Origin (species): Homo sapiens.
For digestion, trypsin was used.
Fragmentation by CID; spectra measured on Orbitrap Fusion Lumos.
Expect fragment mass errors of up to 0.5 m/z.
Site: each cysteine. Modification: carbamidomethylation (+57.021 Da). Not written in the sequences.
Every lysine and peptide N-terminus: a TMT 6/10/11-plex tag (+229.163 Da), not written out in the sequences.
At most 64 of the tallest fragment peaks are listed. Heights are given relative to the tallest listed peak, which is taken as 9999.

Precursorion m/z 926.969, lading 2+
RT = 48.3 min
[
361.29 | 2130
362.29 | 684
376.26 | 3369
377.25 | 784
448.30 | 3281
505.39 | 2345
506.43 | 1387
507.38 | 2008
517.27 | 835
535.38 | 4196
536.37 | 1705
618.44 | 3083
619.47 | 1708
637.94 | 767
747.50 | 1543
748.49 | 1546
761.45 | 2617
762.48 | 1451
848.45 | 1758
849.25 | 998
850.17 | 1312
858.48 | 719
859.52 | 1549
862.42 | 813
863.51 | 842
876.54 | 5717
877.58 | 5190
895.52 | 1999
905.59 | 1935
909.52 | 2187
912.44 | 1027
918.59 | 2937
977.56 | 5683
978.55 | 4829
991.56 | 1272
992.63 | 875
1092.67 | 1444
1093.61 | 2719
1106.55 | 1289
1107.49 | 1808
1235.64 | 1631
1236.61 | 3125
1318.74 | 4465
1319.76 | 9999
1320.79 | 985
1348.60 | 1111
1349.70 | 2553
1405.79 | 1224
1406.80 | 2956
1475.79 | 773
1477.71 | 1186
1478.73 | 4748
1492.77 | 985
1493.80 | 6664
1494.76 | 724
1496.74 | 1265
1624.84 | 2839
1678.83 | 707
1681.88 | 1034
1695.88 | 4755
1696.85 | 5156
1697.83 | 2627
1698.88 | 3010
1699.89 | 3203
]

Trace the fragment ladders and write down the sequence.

Neutral mass 1851.923 Da (precursor m/z 926.969, 2+).

y ladder, read from the C-terminal end, beginning with water plus a proton (19.018):
y1 376.26: +357.24 = K(+229.16)
y2 505.39: +129.13 = E
y3 618.44: +113.05 = L/I
y4 747.50: +129.06 = E
y5 876.54: +129.04 = E
y6 991.56: +115.02 = D
y7 1092.67: +101.11 = T
y9 1318.74: +226.07 = maybe E + P, or L/I + L/I; order not shown
y10 1405.79: +87.05 = S
y11 1492.77: +86.98 = S
Mass difference, last y ion to MH+: 360.16 = M with the terminal +229.16

b series | from N-terminus | start H+ (1.007):
b1 361.29: +360.28 = M with the terminal +229.16
b2 448.30: +87.01 = S
b3 535.38: +87.08 = S
b5 761.45: +226.07 = maybe E + P, or L/I + L/I; order not shown
b6 862.42: +100.97 = T
b7 977.56: +115.14 = D
b8 1106.55: +128.99 = E
b9 1235.64: +129.09 = E
b10 1348.60: +112.96 = L/I
b11 1477.71: +129.11 = E
The last b ion falls 357.21 short of MH+ minus water, which corresponds to K(+229.16)

These singly charged ions give only part of the sequence: MSS<226.07>TDEELEK. Mass does not tell L from I, so L stands for either.

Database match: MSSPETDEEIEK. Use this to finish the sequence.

PE accounts for the 226.07 gap (calc. 226.095).
The whole peptide comes to 1851.918 Da, against 1851.923 measured.

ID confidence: 99%
Assignments: y5 at 876.54; b7 at 977.56; y9 at 1318.74; b3 at 535.38; y1 at 376.26; b2 at 448.30; y3 at 618.44; b5 at 761.45; y2 at 505.39; b1 at 361.29; a3 at 507.38; b3 iso1 at 536.37; b9 at 1235.64; y5-NH3 at 859.52; y4 at 747.50; b5 iso1 at 762.48; y7 at 1092.67; b8 at 1106.55; y6 at 991.56; y10 at 1405.79; b11 at 1477.71; b10 at 1348.60; y11 at 1492.77; y6 iso1 at 992.63; b3-H2O at 517.27; b6 at 862.42; y1 iso1 at 377.25; y11-NH3 at 1475.79; y5-H2O at 858.48; b1 iso1 at 362.29